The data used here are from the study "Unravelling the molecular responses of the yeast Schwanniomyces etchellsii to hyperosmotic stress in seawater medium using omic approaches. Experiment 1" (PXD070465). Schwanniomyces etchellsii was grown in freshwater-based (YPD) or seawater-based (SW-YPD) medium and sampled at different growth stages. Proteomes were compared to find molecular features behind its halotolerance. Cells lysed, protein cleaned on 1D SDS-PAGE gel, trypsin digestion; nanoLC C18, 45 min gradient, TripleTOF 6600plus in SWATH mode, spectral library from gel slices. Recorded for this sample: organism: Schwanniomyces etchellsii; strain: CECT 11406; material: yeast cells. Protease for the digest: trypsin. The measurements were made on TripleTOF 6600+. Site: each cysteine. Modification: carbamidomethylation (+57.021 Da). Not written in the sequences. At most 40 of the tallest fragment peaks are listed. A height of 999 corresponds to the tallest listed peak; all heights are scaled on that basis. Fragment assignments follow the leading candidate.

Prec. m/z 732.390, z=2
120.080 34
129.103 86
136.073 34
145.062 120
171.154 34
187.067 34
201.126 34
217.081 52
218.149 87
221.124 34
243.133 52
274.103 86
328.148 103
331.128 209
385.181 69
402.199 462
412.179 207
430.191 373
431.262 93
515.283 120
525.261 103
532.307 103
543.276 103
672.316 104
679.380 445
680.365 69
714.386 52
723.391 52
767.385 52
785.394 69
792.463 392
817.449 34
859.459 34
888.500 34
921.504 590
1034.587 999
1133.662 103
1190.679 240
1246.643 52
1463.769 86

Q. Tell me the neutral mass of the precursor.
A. Neutral mass: 1462.765 Da; formula: (m/z − 1.00728) × 2.

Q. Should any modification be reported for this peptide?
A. None to report.

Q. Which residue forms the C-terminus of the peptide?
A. Lysine, K.

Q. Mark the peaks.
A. 218.149 [y2 +AK]; 431.262 [y4 +NV]; 532.307 [y5 +T]; 679.380 [y6 +F]; 792.463 [y7 +I]; 921.504 [y8 +E]; 1034.587 [y9 +L]; 1133.662 [y10 +V]; 1190.679 [y11 +G]; 145.062 [b2 +SG]; 274.103 [b3 +E]; 331.128 [b4 +G]; 430.191 [b5 +V]; 543.276 [b6 +L]; 672.316 [b7 +E]; 785.394 [b8 +I]; 1246.643 [b12]; 129.103 [y1-18]; 201.126 [y2-17]; 515.283 [y5-17]; 680.365 [y13-17^2]; 412.179 [b5-18]; 525.261 [b6-18]; 767.385 [b8-18]; 402.199 [a5]; 723.391 [precursor-18^2]; 1463.769 [precursor]; 243.133 [int(LE)]; 120.080 [imm(F)]

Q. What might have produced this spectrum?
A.
1. SGEGVLEIFTNVAK, probability 0.99